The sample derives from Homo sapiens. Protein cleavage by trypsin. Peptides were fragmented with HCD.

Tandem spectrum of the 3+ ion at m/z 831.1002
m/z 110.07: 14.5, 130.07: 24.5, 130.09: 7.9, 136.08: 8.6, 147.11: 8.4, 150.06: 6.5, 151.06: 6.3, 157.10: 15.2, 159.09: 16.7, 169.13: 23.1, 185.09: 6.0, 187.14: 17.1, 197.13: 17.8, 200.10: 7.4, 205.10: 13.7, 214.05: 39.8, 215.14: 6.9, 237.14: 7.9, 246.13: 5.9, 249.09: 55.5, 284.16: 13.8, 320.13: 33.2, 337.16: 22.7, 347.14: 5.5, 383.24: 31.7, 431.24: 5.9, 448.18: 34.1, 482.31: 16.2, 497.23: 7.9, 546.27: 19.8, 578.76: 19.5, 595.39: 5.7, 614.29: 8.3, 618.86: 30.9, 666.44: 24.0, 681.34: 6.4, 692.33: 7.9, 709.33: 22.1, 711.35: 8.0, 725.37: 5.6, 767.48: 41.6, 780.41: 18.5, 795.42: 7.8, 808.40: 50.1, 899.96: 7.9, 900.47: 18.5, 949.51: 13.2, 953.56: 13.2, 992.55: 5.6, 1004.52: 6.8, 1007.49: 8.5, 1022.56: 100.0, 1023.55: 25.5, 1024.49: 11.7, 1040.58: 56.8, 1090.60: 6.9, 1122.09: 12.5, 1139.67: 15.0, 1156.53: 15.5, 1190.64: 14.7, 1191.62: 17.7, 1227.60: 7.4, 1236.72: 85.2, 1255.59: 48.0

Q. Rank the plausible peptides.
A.
1) TM[+15.9949]AQPPVHDYVPVSWTALVHVK (high, 99%)

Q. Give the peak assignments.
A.
110.07: imm H
130.09: y1-NH3
136.08: imm Y
147.11: y1
159.09: imm W
169.13: int PV-CO
185.09: b2-CH4SO
197.13: int PV
200.10: int AQ
237.14: int VH
249.09: b2
284.16: int PVS
320.13: b3
383.24: y3
448.18: b4
482.31: y4
497.23: b9^2
546.27: int PPVHD
578.76: b10^2
595.39: y5
618.86: y11^2
666.44: y6
709.33: int PPVHDY
711.35: int PVHDYV
767.48: y7
953.56: y8
1022.56: y18^2
1023.55: y9-NH3
1040.58: y9
1122.09: y20^2
1139.67: y10
1156.53: b10
1236.72: y11
1255.59: b11

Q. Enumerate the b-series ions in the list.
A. b2, b3, b4, b9, b10 and b11.